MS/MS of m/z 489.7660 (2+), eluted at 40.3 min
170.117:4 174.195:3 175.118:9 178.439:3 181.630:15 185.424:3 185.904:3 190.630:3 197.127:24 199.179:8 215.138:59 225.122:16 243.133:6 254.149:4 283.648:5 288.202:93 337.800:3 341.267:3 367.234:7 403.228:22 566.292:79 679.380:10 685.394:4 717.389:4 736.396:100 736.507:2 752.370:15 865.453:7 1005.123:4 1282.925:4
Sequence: EIGLYDLR
Probability: 0.99
Molecular formula: C44H71N11O14 | Theoretical neutral mass: 977.5182 Da | Error: -0.8 ppm | Matched intensity: 77% | Bonds covered: 6 of 7 | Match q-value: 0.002 | From protein: Metal resistance protein YCF1 (YCF1, P39109)
Fragment assignments:
175.12	y(1)
215.14	a(2)
225.12	b(2)-H2O
243.13	b(2)
283.65	y(4)++
288.20	y(2)
403.23	y(3)
566.29	y(4)
679.38	y(5)
736.40	y(6)

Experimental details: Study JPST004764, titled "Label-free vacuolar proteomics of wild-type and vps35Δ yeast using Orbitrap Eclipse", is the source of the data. Material from Saccharomyces cerevisiae was analysed. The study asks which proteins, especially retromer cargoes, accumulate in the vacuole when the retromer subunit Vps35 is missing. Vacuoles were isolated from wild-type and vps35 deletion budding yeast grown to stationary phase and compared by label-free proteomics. The sample: strain: BY4741; material: isolated vacuoles; genotype: wild type; time: stationary phase. Digested with trypsin. Fragmentation: HCD; instrument: Orbitrap Eclipse.